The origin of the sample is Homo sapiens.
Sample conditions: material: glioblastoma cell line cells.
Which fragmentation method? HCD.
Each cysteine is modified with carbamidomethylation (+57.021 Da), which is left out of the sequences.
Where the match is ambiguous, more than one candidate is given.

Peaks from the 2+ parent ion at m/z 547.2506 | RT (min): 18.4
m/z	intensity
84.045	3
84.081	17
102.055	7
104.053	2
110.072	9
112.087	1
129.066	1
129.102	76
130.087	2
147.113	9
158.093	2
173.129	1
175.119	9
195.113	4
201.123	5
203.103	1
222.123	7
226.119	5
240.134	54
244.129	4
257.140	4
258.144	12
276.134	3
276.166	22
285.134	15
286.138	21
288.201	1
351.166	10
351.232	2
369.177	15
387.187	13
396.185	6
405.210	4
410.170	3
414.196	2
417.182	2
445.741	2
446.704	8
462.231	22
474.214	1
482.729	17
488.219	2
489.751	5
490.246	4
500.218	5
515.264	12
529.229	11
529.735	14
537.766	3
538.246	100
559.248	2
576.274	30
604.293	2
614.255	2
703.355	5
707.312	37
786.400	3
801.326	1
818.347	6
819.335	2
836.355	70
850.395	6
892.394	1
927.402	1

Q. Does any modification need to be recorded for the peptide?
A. No modifications to list.

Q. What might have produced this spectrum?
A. EKEMNGETR - 99%

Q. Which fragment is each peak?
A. 538.246 (prec-H2O++); 836.355 (y7); 240.134 (b2-H2O); 707.312 (y6); 576.274 (y5); 462.231 (y4); 276.166 (y2); 482.729 (y8++); 84.081 (K-NH3 immonium); 369.177 (b3-H2O); 387.187 (b3); 258.144 (b2); 175.119 (y1); 102.055 (a1); 500.218 (b4-H2O); 405.210 (y3); 84.045 (E-H2O immonium); 410.170 (y7-NH3++); 158.093 (y1-NH3); 819.335 (y7-NH3); 104.053 (M immonium); 614.255 (b5-H2O); 559.248 (y5-NH3); 474.214 (y8-NH3++); 112.087 (R-NH3 immonium)

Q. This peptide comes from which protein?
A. Nucleolar RNA helicase 2 (DDX21, Q9NR30), residues 136 to 144.

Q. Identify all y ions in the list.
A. y1, y2, y3, y4, y5, y6, y7 and y8.

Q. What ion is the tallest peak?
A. Peak at m/z 538.246, assigned prec-H2O++: the whole peptide after loss of water.

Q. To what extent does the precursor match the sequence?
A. The calculated m/z is 547.2508, so the error is -0.3 ppm.